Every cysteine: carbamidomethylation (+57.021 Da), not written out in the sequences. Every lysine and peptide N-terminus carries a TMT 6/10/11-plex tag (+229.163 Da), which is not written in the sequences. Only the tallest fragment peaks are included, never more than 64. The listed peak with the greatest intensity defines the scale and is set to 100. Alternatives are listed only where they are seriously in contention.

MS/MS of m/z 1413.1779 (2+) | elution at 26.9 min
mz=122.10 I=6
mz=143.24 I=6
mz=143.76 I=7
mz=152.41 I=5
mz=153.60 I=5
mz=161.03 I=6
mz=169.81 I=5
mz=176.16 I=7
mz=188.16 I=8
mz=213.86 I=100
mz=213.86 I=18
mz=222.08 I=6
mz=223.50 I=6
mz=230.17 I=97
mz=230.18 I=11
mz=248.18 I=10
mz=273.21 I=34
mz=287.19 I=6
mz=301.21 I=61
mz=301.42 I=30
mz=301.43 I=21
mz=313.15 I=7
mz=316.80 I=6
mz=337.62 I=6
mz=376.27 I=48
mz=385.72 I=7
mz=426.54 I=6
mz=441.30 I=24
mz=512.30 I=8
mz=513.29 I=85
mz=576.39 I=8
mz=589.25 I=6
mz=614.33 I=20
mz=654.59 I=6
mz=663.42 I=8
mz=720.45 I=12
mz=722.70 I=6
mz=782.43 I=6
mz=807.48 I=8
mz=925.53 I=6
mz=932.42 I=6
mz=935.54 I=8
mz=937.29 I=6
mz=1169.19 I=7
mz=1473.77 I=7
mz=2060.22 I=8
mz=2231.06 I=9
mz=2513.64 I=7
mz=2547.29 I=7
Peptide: APN[Deamidated]TPASGANGDGSM[Oxidation]SQTQSGSTVK - 0.85
Modified residues: deamidation on N3 and oxidation on M15
Chemical formula: C108[13C]8H191N31[15N]2O46S
Calculated mass: 2824.3551 Da
Precursor error: -4.9 ppm
Bonds covered: 10 of 24
Protein: Protease 1 (P15636)
Residues: 287-311
Protein's organism: Achromobacter lyticus
Neutral mass: 2824.341 Da
Residues the ladder does not order: P2-N3, P5-A6, S7-T18, T23-V24
Fragment ions:
mz=122.10 I=6 ion=n/a
mz=143.24 I=6 ion=n/a
mz=143.76 I=7 ion=n/a
mz=152.41 I=5 ion=n/a
mz=153.60 I=5 ion=n/a
mz=161.03 I=6 ion=n/a
mz=169.81 I=5 ion=n/a
mz=176.16 I=7 ion=n/a
mz=188.16 I=8 ion=n/a
mz=213.86 I=100 ion=n/a
mz=213.86 I=18 ion=n/a
mz=222.08 I=6 ion=n/a
mz=223.50 I=6 ion=n/a
mz=230.17 I=97 ion=intact tag
mz=230.18 I=11 ion=n/a
mz=248.18 I=10 ion=n/a
mz=273.21 I=34 ion=a1
mz=287.19 I=6 ion=n/a
mz=301.21 I=61 ion=b1
mz=301.42 I=30 ion=n/a
mz=301.43 I=21 ion=n/a
mz=313.15 I=7 ion=int PASG
mz=316.80 I=6 ion=n/a
mz=337.62 I=6 ion=n/a
mz=376.27 I=48 ion=y1
mz=385.72 I=7 ion=n/a
mz=426.54 I=6 ion=n/a
mz=441.30 I=24 ion=n/a
mz=512.30 I=8 ion=n/a
mz=513.29 I=85 ion=b3
mz=576.39 I=8 ion=y3
mz=589.25 I=6 ion=n/a
mz=614.33 I=20 ion=b4
mz=654.59 I=6 ion=n/a
mz=663.42 I=8 ion=y4
mz=720.45 I=12 ion=y5
mz=722.70 I=6 ion=n/a
mz=782.43 I=6 ion=b6
mz=807.48 I=8 ion=y6
mz=925.53 I=6 ion=n/a
mz=932.42 I=6 ion=n/a
mz=935.54 I=8 ion=y7
mz=937.29 I=6 ion=n/a
mz=1169.19 I=7 ion=n/a
mz=1473.77 I=7 ion=n/a
mz=2060.22 I=8 ion=n/a
mz=2231.06 I=9 ion=n/a
mz=2513.64 I=7 ion=n/a
mz=2547.29 I=7 ion=n/a

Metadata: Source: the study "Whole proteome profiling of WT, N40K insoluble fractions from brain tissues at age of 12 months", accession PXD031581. Biological source: Mus musculus. Experimental condition: run type: fraction series; material: hippocampus; time: 12 months of age; extract: RIPA-insoluble fraction (8 M urea, 2% SDS); tmt mix: wild type and N40K transgenic; fraction: 29. The protein sample was treated with trypsin for digestion. Data were collected with HCD fragmentation on Q Exactive HF.